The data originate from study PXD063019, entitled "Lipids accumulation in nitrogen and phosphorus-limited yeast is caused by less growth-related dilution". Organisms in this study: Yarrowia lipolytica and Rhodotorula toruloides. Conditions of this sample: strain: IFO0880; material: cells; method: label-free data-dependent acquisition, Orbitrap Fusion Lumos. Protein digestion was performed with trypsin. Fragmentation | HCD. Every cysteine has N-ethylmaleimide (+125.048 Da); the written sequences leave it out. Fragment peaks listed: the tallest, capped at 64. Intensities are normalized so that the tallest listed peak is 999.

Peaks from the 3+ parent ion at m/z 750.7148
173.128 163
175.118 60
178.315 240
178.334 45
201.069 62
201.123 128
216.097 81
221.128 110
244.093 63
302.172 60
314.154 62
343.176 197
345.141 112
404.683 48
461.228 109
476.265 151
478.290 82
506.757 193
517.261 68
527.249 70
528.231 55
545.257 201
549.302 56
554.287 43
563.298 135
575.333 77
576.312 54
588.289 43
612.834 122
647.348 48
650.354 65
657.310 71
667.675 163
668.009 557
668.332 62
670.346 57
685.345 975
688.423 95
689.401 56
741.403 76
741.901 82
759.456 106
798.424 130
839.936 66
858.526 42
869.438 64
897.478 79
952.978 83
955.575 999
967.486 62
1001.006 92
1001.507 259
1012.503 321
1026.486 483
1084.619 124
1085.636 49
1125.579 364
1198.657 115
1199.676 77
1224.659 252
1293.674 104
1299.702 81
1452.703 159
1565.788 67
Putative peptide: LADRVDAGVDLVCIPAMNPR
Estimated confidence: 99%
Elemental formula: C96H160N28O30S2
Calculated monoisotopic mass: 2249.1297 Da
Mass error: -3.1 ppm
Bonds covered: 12 of 19
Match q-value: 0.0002
Peak identities: 175.118 y1+, 517.261 y4+, 588.289 y5+, 685.345 y6+, 343.176 y6++, 1026.486 y8+, 670.346 b6+, 741.403 b7+, 798.424 b8+, 897.478 b9+, 1012.503 b10+, 506.757 b10++, 1125.579 b11+, 563.298 b11++, 1224.659 b12+, 612.834 b12++, 1452.703 b13+, 1565.788 b14+, 668.332 y11-H2O++, 967.486 y17-NH3++, 554.287 b11-H2O++, 244.093 int(DAG)